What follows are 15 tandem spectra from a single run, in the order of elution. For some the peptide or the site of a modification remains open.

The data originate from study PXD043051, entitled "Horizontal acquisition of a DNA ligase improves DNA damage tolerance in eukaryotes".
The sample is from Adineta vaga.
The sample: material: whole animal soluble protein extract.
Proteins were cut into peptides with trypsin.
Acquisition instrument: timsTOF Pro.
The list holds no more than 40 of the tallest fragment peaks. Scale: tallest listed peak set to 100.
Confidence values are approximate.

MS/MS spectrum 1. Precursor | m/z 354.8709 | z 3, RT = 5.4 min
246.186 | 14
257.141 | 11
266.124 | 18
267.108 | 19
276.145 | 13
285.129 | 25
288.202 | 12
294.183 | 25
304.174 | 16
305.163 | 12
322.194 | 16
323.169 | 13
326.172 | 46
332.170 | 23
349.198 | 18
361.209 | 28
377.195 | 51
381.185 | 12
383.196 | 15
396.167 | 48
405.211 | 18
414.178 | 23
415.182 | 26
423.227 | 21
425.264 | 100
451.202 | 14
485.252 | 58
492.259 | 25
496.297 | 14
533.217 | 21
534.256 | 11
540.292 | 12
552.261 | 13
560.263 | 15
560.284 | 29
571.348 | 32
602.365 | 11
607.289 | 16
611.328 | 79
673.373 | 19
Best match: HKPEPIDVK, 0.75
Fragment ions: p-NH3³⁺ (349.20), y3 (361.21), b4 (492.26), y5 (571.35)

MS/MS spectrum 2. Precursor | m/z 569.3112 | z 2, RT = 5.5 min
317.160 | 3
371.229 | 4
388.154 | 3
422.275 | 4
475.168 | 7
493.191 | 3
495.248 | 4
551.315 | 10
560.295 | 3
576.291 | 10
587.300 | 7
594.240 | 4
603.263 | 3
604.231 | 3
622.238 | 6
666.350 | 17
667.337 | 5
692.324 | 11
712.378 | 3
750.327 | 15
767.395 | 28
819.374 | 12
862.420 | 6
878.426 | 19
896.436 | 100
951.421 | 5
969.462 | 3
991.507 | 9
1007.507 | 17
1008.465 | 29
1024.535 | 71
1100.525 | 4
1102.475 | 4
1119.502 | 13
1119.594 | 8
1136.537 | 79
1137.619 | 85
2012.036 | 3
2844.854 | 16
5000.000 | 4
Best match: IKETDEFKK, 0.99
Fragment ions: b3 (371.23), y3 (422.28), int. ETDE (475.17), int. TDEF (493.19), y4 (551.32), p-H2O²⁺ (560.30), b5 (587.30), y5 (666.35), y6 (767.40), y7-H2O (878.43), y7 (896.44), b8 (991.51), y8-NH3 (1007.51), y8 (1024.54), p (1137.62)

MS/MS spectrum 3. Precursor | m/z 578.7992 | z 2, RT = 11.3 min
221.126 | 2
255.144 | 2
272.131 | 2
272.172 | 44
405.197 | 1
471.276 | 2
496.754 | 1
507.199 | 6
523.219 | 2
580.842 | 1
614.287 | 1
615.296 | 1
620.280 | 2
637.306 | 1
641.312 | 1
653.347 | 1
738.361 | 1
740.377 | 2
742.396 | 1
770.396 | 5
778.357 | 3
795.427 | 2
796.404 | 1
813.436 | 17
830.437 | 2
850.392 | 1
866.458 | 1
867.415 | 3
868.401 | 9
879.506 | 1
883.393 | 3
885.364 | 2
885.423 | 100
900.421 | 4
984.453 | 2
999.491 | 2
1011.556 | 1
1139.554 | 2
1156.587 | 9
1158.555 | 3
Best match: FTIHDRDPR, 0.90
Fragment ions: a2 (221.13), y2-NH3 (255.14), y2 (272.17), y8-NH3²⁺ (496.75), b5 (614.29), y5-NH3 (641.31), a6 (742.40), b6 (770.40), y6-NH3 (778.36), b7-H2O (867.42), b7-NH3 (868.40), b7 (885.42), p (1156.59)

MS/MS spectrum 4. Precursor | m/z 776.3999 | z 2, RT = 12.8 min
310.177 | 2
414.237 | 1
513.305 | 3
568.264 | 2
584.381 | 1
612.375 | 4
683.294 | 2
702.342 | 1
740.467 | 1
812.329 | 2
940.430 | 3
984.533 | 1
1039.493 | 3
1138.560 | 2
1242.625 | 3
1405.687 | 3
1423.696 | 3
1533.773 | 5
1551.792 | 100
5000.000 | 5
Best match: KGEVVVKEDEEYK, 0.99
Fragment ions: y2 (310.18), b4 (414.24), b5 (513.31), y4 (568.26), a6 (584.38), b6 (612.38), y5 (683.29), b7 (740.47), y6 (812.33), y7 (940.43), b9 (984.53), y8 (1039.49), y9 (1138.56), b11 (1242.63), b12 (1405.69), y12 (1423.70), p (1551.79)

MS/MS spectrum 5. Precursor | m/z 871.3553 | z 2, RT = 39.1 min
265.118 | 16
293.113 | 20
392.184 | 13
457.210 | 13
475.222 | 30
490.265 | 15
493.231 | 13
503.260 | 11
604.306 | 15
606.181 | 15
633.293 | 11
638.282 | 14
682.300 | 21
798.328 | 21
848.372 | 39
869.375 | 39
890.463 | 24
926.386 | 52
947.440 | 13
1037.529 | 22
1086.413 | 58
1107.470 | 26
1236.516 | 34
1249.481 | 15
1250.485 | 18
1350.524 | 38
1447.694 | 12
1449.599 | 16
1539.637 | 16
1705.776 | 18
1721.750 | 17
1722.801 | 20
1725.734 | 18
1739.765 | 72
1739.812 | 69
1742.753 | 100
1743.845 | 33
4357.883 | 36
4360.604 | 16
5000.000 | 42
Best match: EYVTYC(+57.02)GADYETDR, 0.99
Fragment ions: a2 (265.12), b2 (293.11), b3 (392.18), b4-H2O (475.22), b4 (493.23), b5-H2O (638.28), y6 (798.33), y7 (869.38), y8 (926.39), y9 (1086.41), y10 (1249.48), y10 isotope (1250.49), y11 (1350.52), y12 (1449.60)

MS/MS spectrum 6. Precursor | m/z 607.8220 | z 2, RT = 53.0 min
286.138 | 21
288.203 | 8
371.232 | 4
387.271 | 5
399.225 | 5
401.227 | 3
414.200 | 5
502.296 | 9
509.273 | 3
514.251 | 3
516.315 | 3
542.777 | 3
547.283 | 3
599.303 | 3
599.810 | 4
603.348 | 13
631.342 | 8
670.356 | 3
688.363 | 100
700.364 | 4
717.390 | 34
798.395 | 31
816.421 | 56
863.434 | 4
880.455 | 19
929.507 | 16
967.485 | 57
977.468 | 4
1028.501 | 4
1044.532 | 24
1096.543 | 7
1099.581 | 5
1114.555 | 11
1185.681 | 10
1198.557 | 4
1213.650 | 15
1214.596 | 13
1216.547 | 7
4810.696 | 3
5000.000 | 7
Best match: GLDLQGEDVLR, 0.99
Fragment ions: b3 (286.14), y2 (288.20), y3 (387.27), b4 (399.23), int. DLQG (414.20), y4 (502.30), b5-H2O (509.27), p-NH3²⁺ (599.30), p-NH3²⁺ isotope (599.81), y5 (631.34), y6-H2O (670.36), y6 (688.36), y7 (816.42), y8 (929.51), y9 (1044.53)

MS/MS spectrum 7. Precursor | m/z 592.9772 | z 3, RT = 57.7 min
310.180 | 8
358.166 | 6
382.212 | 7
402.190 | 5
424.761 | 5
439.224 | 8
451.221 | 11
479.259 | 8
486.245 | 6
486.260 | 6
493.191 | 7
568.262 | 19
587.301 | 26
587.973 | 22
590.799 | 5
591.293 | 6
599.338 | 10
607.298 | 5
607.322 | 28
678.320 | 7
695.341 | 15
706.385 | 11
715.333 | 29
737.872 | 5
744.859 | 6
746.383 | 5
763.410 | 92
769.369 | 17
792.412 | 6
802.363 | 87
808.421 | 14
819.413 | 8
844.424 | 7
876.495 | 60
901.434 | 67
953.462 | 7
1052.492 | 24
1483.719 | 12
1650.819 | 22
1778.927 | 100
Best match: LLHDQVGIVSFEEYK, 0.99
Fragment ions: y2 (310.18), y5²⁺ (358.17), b7²⁺ (382.21), y3 (439.22), y7²⁺ (451.22), b4 (479.26), int. SFEE (493.19), y4 (568.26), p-NH3³⁺ (587.30), b5 (607.32), b6 (706.39), y5 (715.33), b7-NH3 (746.38), b7 (763.41), y6 (802.36), b8 (876.50), y7 (901.43)

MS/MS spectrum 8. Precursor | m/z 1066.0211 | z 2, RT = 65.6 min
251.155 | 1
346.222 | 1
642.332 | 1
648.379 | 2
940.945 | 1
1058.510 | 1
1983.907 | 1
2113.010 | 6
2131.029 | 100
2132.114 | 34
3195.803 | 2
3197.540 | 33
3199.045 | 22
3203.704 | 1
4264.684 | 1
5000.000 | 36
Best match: HLLNGIEYAESFDFNPHK, 0.60
Fragment ions: b2 (251.16), b3-H2O (346.22), y5 (642.33), b6 (648.38), y16²⁺ (940.95), p (2131.03)

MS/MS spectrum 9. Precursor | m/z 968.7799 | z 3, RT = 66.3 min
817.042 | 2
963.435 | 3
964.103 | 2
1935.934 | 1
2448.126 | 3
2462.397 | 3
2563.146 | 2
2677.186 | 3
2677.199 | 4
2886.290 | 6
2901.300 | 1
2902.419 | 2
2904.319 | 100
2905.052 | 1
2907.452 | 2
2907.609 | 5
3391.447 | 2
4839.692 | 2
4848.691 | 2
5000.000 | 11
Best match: NLNDGYDDDNHDYIVRPGEVWLER, 0.60
Fragment ions: y20 (2448.13), y21 (2563.15), y22 (2677.19), p (2904.32)

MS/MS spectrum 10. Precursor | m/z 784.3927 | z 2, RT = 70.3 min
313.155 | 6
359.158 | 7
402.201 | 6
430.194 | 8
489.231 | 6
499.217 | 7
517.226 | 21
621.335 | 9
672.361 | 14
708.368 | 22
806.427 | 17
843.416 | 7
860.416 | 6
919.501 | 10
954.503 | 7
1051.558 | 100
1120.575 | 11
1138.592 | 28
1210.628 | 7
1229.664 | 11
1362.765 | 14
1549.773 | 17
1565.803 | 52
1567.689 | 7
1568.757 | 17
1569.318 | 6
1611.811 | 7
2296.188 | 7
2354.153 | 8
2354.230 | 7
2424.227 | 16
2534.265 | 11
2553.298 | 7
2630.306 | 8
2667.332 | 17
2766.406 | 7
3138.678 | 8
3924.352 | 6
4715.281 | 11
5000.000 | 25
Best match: SGVDASPFVSGEIFR, 0.90
Fragment ions: b4 (359.16), a5 (402.20), b5 (430.19), a6 (489.23), b6-H2O (499.22), b6 (517.23), y5 (621.34), y6 (708.37), b9 (860.42), y8 (954.50), y9 (1051.56), y10-H2O (1120.58), y10 (1138.59)

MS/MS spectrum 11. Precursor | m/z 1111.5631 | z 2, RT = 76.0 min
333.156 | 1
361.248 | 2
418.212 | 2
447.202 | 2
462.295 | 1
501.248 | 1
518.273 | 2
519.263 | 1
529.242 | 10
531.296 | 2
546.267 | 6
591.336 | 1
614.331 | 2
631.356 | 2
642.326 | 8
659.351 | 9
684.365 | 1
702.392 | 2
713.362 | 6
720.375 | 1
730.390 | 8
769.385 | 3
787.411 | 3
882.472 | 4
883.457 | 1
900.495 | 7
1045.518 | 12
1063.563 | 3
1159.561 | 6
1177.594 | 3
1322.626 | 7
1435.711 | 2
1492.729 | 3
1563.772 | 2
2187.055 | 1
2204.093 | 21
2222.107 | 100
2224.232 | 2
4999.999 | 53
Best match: ATQRTTQIYNGEVRAQDDR, 0.90
Fragment ions: int. QIYN (519.26), a6 (631.36), b6-NH3 (642.33), b6 (659.35), b7-H2O (769.39), b7 (787.41), b8-H2O (882.47), b8-NH3 (883.46), b8 (900.50), y9 (1045.52), b9 (1063.56), y10 (1159.56), b10 (1177.59), y11 (1322.63), y12 (1435.71), y13 (1563.77), p (2222.11)

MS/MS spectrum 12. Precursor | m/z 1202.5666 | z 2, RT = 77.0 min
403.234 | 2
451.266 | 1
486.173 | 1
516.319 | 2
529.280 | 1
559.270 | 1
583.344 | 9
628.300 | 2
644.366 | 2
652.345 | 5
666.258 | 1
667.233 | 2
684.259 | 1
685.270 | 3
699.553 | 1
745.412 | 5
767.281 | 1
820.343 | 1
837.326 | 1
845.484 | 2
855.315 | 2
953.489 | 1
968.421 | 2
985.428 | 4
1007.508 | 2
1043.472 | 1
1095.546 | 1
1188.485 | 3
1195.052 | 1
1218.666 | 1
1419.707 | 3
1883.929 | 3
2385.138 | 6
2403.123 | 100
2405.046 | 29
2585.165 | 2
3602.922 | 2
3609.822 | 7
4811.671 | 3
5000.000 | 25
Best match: ASADYYNSISDPIDFTQIQQK, 0.90
Fragment ions: y3 (403.23), y4 (516.32), y5 (644.37), y6 (745.41), b8-NH3 (855.32), b9 (985.43), y8 (1007.51), y12 (1419.71)

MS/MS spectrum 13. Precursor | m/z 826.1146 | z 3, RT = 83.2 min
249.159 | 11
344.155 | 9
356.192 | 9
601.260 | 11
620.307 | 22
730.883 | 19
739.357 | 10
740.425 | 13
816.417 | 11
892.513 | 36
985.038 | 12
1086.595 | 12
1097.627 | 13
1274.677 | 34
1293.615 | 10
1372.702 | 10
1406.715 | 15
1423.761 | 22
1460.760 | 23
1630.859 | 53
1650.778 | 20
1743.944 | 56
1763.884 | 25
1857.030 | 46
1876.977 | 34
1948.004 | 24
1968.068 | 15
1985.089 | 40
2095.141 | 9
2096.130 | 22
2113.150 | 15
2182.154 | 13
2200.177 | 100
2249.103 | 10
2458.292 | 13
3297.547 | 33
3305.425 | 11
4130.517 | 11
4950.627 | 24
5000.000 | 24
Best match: YLSQQLLGLWSTGHPTTYGLLK, 0.90
Fragment ions: a2 (249.16), int. SQQ (344.16), b5 (620.31), y13²⁺ (730.88), y8 (892.51), y10 (1086.60), y12 (1274.68), y13 (1460.76), y15 (1630.86), y16 (1743.94), y17 (1857.03), y18-NH3 (1968.07), y18 (1985.09), y19-H2O (2095.14), y19-NH3 (2096.13), y19 (2113.15), y20-H2O (2182.15), y20 (2200.18)

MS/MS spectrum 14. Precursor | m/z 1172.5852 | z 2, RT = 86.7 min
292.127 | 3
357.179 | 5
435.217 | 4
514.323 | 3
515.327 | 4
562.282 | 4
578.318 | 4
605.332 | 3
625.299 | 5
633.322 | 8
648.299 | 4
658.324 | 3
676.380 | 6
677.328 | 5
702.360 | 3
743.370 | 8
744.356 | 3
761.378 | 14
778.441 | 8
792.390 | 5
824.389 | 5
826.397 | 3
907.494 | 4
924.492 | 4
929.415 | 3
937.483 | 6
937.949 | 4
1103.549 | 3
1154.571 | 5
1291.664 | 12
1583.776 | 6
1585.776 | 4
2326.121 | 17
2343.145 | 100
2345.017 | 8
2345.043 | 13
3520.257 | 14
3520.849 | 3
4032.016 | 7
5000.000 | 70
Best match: ENLLYQPGDLTYLFNQSSGGK, 0.90
Fragment ions: b3 (357.18), y5 (435.22), a5 (605.33), b5 (633.32), y7 (677.33), b6-H2O (743.37), b6-NH3 (744.36), b6 (761.38), y15²⁺ (792.39), y8 (824.39), y9 (937.48), y17²⁺ (937.95), y15 (1583.78)

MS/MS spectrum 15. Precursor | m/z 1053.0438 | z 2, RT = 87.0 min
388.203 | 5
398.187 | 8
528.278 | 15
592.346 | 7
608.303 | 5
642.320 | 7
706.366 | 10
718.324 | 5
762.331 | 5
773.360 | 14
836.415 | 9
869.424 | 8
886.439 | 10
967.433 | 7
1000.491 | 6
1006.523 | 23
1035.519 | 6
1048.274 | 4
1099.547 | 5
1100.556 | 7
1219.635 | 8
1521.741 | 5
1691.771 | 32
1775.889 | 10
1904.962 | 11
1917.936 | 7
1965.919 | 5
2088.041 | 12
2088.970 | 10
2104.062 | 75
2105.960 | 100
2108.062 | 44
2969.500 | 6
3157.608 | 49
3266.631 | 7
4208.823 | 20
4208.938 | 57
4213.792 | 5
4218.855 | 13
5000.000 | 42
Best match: TVQQANMLNVGLEDFLNAK, 0.99
Fragment ions: b5 (528.28), y5 (592.35), b6 (642.32), b7 (773.36), y7 (836.42), b8-NH3 (869.42), b8 (886.44), b9 (1000.49), y9 (1006.52), b10 (1099.55), y11 (1219.64), y17 (1904.96)